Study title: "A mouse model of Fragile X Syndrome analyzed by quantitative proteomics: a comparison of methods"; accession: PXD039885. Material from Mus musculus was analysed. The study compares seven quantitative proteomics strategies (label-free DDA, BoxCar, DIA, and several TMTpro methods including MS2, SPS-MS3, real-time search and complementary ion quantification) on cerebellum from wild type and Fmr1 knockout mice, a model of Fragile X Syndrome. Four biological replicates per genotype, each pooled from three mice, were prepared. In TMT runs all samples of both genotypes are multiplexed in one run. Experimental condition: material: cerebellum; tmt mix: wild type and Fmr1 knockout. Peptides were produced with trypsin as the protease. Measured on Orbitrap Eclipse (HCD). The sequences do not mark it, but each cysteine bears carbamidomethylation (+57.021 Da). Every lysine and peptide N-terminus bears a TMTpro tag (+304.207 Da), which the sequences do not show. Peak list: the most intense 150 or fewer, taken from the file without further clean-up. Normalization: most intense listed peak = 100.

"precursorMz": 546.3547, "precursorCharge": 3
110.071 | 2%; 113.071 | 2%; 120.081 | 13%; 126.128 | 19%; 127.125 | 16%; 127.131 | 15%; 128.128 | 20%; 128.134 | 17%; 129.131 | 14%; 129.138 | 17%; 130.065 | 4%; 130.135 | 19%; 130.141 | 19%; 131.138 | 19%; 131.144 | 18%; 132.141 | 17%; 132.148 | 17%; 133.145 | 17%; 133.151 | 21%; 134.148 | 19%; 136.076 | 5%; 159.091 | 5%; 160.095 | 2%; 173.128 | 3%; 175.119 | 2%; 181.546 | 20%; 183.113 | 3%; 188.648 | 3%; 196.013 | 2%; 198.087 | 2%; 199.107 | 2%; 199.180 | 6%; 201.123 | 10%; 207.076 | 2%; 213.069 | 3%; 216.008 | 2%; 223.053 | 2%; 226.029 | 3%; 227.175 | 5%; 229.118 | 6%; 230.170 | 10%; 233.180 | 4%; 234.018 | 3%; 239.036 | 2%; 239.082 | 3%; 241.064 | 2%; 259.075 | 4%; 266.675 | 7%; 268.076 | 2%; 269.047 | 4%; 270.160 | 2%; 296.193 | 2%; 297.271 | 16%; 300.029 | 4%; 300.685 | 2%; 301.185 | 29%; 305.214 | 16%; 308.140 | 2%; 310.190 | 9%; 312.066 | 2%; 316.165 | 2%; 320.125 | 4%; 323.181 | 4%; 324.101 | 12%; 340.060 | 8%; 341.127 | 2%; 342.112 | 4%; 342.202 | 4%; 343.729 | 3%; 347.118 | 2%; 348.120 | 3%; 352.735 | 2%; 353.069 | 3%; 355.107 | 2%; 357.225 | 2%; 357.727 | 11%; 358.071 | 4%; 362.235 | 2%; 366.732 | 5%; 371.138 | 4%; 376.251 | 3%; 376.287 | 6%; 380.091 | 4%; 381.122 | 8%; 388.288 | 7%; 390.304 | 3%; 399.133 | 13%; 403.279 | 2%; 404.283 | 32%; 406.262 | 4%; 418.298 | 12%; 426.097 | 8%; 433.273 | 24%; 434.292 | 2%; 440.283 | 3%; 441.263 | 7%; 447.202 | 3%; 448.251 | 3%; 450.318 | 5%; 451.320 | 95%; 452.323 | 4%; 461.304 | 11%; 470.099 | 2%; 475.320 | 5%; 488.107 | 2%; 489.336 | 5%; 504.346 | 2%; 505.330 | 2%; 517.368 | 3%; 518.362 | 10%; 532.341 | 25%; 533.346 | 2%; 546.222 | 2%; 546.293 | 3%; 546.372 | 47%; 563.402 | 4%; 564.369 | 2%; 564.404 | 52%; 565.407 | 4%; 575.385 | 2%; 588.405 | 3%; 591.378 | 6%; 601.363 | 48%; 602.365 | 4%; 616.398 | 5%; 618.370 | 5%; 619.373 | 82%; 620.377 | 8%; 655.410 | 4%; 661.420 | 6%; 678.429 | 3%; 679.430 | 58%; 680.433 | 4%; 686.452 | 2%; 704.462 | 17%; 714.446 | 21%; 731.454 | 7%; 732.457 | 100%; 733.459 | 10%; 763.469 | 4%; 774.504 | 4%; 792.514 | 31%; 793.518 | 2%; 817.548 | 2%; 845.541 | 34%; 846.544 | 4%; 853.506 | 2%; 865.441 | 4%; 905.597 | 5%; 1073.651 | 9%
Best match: VQSLILDLK 99%
Molecular formula: C63[13C]14H135N13[15N]4O20
Theoretical neutral mass: 1636.0420 Da
Bond coverage: 8 of 8
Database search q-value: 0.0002
Peak labels:
reporter ion 126.128
reporter ion 127.125
reporter ion 127.131
reporter ion 128.128
reporter ion 128.134
reporter ion 129.131
reporter ion 129.138
reporter ion 130.135
reporter ion 130.141
reporter ion 131.138
reporter ion 131.144
reporter ion 132.141
reporter ion 132.148
reporter ion 133.145
reporter ion 133.151
reporter ion 134.148
internal SL-CO 173.128
internal SL-H2O 183.113
internal LI-CO 199.180
internal SL 201.123
internal LI 227.175
internal LD 229.118
whole tag 305.214
internal ILD 342.202
a1+ 376.287
b1+ 404.283
y1-NH3+ 434.292
y1+ 451.320
y1+ iso1 452.323
a2+ 504.346
b2+ 532.341
b2+ iso1 533.346
y2+ 564.404
y2+ iso1 565.407
a3+ 591.378
b3-H2O+ 601.363
b3-H2O+ iso1 602.365
b3+ 619.373
b3+ iso1 620.377
y3-H2O+ 661.420
y3+ 679.430
y3+ iso1 680.433
a4+ 704.462
b4-H2O+ 714.446
b4+ 732.457
b4+ iso1 733.459
y4-H2O+ 774.504
y4+ 792.514
y4+ iso1 793.518
a5+ 817.548
b5+ 845.541
b5+ iso1 846.544
y5+ 905.597
b7+ 1073.651